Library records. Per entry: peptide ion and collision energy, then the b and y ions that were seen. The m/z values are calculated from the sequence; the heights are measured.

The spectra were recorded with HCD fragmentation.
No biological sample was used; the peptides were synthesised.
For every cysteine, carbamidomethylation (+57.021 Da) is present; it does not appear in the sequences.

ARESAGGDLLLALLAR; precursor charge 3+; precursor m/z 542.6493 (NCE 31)
175.119 65 y1+
246.156 83 y2+
328.726 37 y6++
359.240 145 y3+
372.667 71 b8++
429.209 95 b9++
472.324 340 y4+
485.751 90 b10++
542.293 224 b11++
543.361 999 y5+
577.812 46 b12++
656.445 513 y6+
744.327 398 b8+
769.529 88 y7+
857.411 501 b9+
970.495 324 b10+
1154.616 46 b12+

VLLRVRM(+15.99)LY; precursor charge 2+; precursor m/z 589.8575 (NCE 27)
182.081 999 y1+
213.160 543 b2+
295.165 484 y2+
369.261 348 b6++
442.201 140 y3+
442.779 470 b7++
482.345 156 b4+
499.321 568 b8++
697.370 202 y5+
737.514 108 b6+

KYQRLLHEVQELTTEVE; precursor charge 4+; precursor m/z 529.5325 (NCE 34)
148.060 999 y1+
247.129 185 y2+
432.579 38 b10+++
475.593 139 b11+++
513.288 51 b12+++
534.801 38 b8++
546.970 61 b13+++
584.335 54 b9++
648.365 125 b10++
712.886 445 b11++
769.428 224 b12++
802.493 28 b6+
819.952 61 b13++
848.449 17 y14++
870.476 45 b14++
934.997 47 b15++
939.552 12 b7+
1068.595 17 b8+
1167.663 12 b9+

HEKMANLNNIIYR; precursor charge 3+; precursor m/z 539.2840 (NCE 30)
175.119 183 y1+
267.109 131 b2+
282.679 11 y4++
299.144 29 b5++
338.182 286 y2+
356.166 44 b6++
395.204 31 b3+
412.708 148 b7++
451.266 999 y3+
453.264 20 y7++
469.729 161 b8++
526.751 180 b9++
564.350 437 y4+
583.293 74 b10++
597.281 127 b5+
675.372 58 y11++
678.393 643 y5+
711.324 147 b6+
739.893 50 y12++
792.436 600 y6+
824.408 72 b7+
905.520 105 y7+
938.451 37 b8+
1019.563 24 y8+
1052.494 49 b9+
1090.600 11 y9+
1221.641 17 y10+

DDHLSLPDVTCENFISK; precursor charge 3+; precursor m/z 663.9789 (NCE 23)
147.113 383 y1+
234.145 651 y2+
347.229 191 y3+
389.690 49 b7++
447.204 194 b8++
449.210 403 y7++
481.204 81 b4+
496.738 319 b9++
499.734 720 y8++
547.262 612 b10++
549.268 212 y9++
568.236 64 b5+
608.340 285 y5+
655.308 870 y11++
681.320 588 b6+
737.383 598 y6+
822.354 348 b14++
880.438 197 y15++
893.400 999 b8+
897.413 962 y7+
992.468 595 b9+
998.461 793 y8+
1093.516 197 b10+

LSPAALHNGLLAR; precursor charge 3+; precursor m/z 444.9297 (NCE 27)
175.119 33 y1+
201.123 218 b2+
236.666 3 y4++
246.156 24 y2+
359.240 86 y3+
390.727 133 y7++
440.250 10 b5+
447.269 76 y8++
472.324 27 y4+
482.788 213 y9++
518.307 373 y10++
529.346 133 y5+
566.833 999 y11++
610.349 198 y12++
643.389 220 y6+
780.448 194 y7+
861.458 4 b9+
893.532 48 y8+
964.569 37 y9+
1035.606 23 y10+

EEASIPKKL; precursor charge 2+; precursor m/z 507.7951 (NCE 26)
132.102 73 y1+
259.092 301 b2+
260.197 181 y2+
299.718 17 y5++
330.130 79 b3+
343.234 46 y6++
378.753 145 y7++
388.292 38 y3+
417.162 68 b4+
442.248 116 b8++
443.274 67 y8++
485.345 999 y4+
530.246 40 b5+
598.429 133 y5+
685.461 273 y6+
756.498 492 y7+
883.488 96 b8+
885.540 39 y8+

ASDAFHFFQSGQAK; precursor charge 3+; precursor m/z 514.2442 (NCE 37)
147.113 479 y1+
159.076 693 b2+
218.150 660 y2+
274.103 413 b3+
345.140 20 b4+
346.208 101 y3+
403.230 333 y4+
490.262 788 y5+
525.262 642 y9++
598.796 116 y10++
618.321 198 y6+
629.268 62 b6+
634.315 96 y11++
691.828 111 y12++
735.344 155 y13++
765.389 881 y7+
776.336 52 b7+
912.457 999 y8+
923.405 16 b8+
1049.516 305 y9+
1196.585 20 y10+

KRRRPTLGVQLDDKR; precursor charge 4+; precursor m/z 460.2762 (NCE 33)
152.111 83 y2++
175.119 781 y1+
209.624 483 y3++
267.138 92 y4++
285.203 34 b2+
299.206 54 b4++
303.214 999 y2+
322.542 254 b8+++
323.680 121 y5++
355.565 196 b9+++
387.709 49 y6++
398.251 665 b10+++
398.257 665 b6++
418.241 309 y3+
435.946 26 b11+++
474.288 177 b12+++
483.309 615 b8++
512.630 69 b13+++
532.844 789 b9++
533.268 664 y4+
596.873 686 b10++
646.352 485 y5+
653.415 39 b11++
710.928 87 b12++
768.442 39 b13++
774.410 73 y6+